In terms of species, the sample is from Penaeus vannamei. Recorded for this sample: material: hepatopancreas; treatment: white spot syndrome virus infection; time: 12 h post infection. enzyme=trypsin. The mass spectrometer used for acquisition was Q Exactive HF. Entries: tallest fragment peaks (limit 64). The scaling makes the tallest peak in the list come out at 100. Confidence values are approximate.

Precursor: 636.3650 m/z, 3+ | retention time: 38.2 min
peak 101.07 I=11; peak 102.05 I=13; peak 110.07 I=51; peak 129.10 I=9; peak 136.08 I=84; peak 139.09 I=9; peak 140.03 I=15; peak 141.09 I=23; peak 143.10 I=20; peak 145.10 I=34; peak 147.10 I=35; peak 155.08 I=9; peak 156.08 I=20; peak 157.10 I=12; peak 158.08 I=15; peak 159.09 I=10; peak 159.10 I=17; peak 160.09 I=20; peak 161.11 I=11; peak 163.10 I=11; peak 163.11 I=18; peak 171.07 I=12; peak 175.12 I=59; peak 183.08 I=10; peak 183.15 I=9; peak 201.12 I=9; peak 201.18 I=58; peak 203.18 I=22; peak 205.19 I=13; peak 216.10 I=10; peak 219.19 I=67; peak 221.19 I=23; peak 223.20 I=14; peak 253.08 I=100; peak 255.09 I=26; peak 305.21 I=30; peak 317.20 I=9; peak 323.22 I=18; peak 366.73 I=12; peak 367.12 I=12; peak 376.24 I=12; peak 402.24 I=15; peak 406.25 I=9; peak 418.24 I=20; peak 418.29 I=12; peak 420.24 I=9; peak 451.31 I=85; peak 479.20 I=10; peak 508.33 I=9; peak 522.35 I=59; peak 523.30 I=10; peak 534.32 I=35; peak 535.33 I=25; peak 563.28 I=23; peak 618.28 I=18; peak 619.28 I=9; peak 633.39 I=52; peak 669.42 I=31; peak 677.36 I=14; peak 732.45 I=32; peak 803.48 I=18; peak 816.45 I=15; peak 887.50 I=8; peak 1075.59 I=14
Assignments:
451.31,y1+ +K[+304.2054]
522.35,y2+ +A
669.42,y3+ +F
406.25,b1+ +[+304.2054]-T
534.32,b2+ +Q
633.39,b3+ +V
732.45,b4+ +V
803.48,b5+ +A
1075.59,b8+ +GTN
101.07,immonium Q
136.08,immonium Y
Proposed peptides:
* [+304.2054]-TQVVAGTNYFAK[+304.2054] (confidence 99%)
Calculated monoisotopic mass: 1906.0774 Da | Precursor mass error: -2.2 ppm | Cleavages seen: 9 of 11 | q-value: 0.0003 | Stretches of unproven order: G6-N8